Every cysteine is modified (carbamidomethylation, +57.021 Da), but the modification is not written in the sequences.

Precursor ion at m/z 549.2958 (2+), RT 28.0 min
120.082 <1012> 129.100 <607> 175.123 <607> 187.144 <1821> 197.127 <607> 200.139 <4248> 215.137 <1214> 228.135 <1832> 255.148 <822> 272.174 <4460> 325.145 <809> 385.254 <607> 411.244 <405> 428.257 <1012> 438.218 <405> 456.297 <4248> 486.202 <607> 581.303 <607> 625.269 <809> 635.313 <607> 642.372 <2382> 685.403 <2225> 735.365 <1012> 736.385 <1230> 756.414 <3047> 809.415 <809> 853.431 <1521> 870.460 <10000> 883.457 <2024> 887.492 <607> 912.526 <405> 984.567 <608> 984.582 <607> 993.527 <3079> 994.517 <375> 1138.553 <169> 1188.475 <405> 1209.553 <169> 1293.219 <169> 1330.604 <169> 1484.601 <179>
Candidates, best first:
1) NLNNWAIPR (confidence 0.99)
Mods: none
Molecular formula: C49H76N16O13
Precursor error: -0.7 ppm
Share of listed intensity explained: 60%
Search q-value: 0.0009
Protein: Uncharacterized protein LOC101515303 (LOC101515303, A0A1S2Z157)
Location: 64-72
Organism: Cicer arietinum
Order taken from the database: N1-L2, P8-R9
Ion assignments: 200.139 is a2 | 228.135 is b2 | 255.148 is y2-NH3 | 272.174 is y2 | 325.145 is b3-NH3 | 385.254 is y3 | 438.218 is b4-H2O | 456.297 is y4 | 625.269 is b5-NH3 | 642.372 is y5 | 756.414 is y6 | 853.431 is y7-NH3 | 870.460 is y7

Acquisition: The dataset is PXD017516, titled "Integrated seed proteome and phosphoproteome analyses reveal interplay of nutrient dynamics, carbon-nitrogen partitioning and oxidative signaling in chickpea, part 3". The biological source of the sample is Cicer arietinum. Phosphoproteome study of chickpea seeds across three sequential developmental phases (nutrient synthesis, accumulation and utilization), spanning the photoheterotrophic developing seed to mature and germinating seeds. TiO2-enriched phosphopeptides from each phase were analysed in triplicate. Peptides were generated by digestion with trypsin. The measurements were made on TripleTOF 6600.